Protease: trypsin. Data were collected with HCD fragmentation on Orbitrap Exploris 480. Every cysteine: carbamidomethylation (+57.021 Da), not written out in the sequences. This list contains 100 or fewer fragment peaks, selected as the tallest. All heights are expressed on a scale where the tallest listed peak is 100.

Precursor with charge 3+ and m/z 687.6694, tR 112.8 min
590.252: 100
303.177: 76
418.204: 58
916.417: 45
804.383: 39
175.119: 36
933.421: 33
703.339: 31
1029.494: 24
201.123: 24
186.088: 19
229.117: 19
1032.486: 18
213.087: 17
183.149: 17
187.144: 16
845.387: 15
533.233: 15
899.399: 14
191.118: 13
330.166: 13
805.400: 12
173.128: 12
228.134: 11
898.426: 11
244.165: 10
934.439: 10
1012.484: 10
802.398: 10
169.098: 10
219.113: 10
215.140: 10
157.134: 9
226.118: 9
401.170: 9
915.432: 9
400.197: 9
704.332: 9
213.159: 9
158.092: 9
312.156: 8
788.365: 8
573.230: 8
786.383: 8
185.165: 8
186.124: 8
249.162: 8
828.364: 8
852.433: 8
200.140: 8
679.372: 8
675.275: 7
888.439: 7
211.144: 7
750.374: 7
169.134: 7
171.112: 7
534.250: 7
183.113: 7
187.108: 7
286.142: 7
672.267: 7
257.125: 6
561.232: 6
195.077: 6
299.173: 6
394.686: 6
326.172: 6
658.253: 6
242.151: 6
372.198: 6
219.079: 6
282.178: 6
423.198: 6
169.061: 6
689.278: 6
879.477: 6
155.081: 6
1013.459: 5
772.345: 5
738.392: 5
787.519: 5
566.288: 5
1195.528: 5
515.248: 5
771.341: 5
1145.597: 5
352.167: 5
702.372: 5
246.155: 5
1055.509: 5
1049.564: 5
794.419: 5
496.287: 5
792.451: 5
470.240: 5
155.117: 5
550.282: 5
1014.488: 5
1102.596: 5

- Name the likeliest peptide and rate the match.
  VGADAM[Oxidation]NLGAIVETLGDN[Deamidated]GAR - 98%

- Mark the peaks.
  * 175.119 = y1 +R
* 246.155 = y2 +A
* 303.177 = y3 +G
* 418.204 = y4 +N[Deamidated]
* 533.233 = y5 +D
* 590.252 = y6 +G
* 703.339 = y7 +L
* 352.167 = y7^2
* 804.383 = y8 +T
* 933.421 = y9 +E
* 1032.486 = y10 +V
* 1145.597 = y11 +I
* 228.134 = b3 +VGA
* 561.232 = b6 +DAM[Oxidation]
* 675.275 = b7 +N
* 788.365 = b8 +L
* 845.387 = b9 +G
* 916.417 = b10 +A
* 1029.494 = b11 +I
* 158.092 = y1-NH3
* 401.170 = y4-NH3
* 573.230 = y6-NH3
* 786.383 = y8-H2O
* 915.432 = y9-H2O
* 1014.488 = y10-H2O
* 658.253 = b7-NH3
* 771.341 = b8-NH3
* 828.364 = b9-NH3
* 898.426 = b10-H2O
* 899.399 = b10-NH3
* 1012.484 = b11-NH3
* 200.140 = a3
* 171.112 = internal-LG
* 185.165 = internal-IV-CO
* 187.144 = internal-TL-CO
* 201.123 = internal-VE-CO
* 213.159 = internal-IV
* 215.140 = internal-TL
* 219.079 = internal-AM[Oxidation]
* 229.117 = internal-VE
* 242.151 = internal-LGA
* 286.142 = internal-LGD
* 312.156 = internal-VET-H2O
* 330.166 = internal-VET

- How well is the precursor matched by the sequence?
  The mass error is +0.9 ppm, as the calculated m/z is 687.6688.

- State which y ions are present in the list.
  y1, y2, y3, y4, y5, y6, y7, y8, y9, y10 and y11.

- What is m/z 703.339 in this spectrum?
  m/z 703.339 is identified as y7, representing the last 7 residues (LGDNGAR), charge 1+.

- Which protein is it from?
  Glutathione synthetase (gshB, Q1LRU7), residues 172 to 192.